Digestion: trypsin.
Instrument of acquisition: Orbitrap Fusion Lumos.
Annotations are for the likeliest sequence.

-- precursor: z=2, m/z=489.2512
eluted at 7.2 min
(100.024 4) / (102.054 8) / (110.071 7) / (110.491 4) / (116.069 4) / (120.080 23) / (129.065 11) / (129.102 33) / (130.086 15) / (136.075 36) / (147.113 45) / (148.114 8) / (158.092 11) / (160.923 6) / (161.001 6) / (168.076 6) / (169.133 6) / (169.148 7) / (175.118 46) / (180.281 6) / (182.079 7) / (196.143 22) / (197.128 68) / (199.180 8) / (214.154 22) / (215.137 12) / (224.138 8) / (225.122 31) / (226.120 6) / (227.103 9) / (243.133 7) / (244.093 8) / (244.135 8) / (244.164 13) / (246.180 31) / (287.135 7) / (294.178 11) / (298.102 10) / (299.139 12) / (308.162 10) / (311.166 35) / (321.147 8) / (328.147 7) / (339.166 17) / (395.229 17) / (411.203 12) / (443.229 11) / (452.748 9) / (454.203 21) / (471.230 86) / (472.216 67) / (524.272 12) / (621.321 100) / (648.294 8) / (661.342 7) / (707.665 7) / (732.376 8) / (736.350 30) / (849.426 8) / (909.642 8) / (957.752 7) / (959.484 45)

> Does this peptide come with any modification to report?
None to report.

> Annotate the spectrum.
y1 +K at 147.113, y2 +F at 294.178, y3 +T at 395.229, y4 +E at 524.272, y5 +P at 621.321, y5 2+ at 311.166, y6 +D at 736.350, y7 +I at 849.426, y1-H2O at 129.102, y1-NH3 at 130.086, b2-H2O at 224.138, b2-NH3 at 225.122, b3-H2O at 339.166, a2 at 214.154, immonium E at 102.054, immonium F at 120.080, y1 13C at 148.114

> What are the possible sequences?
QIDPETFK (99%)

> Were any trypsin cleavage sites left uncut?
No missed sites.

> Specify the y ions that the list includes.
y1, y2, y3, y4, y5, y6 and y7.